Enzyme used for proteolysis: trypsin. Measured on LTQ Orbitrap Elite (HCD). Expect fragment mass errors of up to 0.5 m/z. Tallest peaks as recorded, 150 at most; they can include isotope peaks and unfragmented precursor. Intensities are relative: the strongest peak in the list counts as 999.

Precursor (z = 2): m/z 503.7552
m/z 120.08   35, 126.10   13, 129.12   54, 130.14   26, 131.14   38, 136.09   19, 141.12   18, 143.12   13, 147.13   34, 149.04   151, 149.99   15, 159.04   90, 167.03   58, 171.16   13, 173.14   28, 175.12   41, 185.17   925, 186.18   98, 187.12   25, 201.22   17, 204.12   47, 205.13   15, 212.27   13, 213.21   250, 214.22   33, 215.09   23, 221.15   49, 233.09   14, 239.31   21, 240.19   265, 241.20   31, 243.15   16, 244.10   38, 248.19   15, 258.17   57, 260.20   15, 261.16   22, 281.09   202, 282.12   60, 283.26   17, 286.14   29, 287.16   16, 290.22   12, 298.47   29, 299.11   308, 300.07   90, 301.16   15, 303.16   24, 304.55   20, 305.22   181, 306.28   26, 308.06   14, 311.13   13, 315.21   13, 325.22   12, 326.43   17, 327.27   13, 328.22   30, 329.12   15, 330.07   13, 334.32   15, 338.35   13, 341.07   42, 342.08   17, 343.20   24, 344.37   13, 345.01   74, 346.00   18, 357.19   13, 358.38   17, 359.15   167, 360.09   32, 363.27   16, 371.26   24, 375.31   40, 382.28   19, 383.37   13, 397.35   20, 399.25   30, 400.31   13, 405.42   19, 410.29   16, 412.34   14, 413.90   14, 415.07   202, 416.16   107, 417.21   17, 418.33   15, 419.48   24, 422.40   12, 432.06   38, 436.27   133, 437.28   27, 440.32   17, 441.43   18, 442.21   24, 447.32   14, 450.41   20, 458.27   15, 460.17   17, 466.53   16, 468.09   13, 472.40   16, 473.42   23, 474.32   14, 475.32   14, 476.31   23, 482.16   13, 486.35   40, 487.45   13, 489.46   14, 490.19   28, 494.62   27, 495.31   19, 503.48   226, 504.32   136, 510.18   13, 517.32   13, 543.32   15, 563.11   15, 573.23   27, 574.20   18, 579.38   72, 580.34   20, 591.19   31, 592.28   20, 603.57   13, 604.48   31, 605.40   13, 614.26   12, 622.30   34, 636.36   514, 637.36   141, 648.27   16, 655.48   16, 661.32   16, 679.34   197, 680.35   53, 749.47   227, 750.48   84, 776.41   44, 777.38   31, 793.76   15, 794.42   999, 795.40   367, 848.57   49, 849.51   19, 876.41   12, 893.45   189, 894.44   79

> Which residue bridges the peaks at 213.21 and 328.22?
Observed difference: 115.01. Matching residue: aspartate (D). Residue mass: 115.03.

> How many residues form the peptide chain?
9 residues.

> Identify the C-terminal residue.
Lysine, K.

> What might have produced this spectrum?
LVDGWMTGK, 99%

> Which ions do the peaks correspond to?
794.42,y7
185.17,a2
795.40,y7 isotope
213.21,b2
679.34,y6
893.45,y8
305.22,y3
436.27,y4
159.04,immonium W
894.44,y8 isotope
129.12,y1-H2O
680.35,y6 isotope
204.12,y2
776.41,y7-H2O
147.13,y1
622.30,y5
328.22,b3
437.28,y4 isotope

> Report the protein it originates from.
Glucanase (cel9P, Q0PRM9, Ruminiclostridium cellulolyticum), residues 368 to 376.

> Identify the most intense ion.
At m/z 794.42: y7, corresponding to the last 7 residues (DGWMTGK), charge 1+.

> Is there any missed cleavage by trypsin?
None present.

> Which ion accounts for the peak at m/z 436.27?
The annotation at m/z 436.27 is y4, which stands for the last 4 residues (MTGK), charge 1+.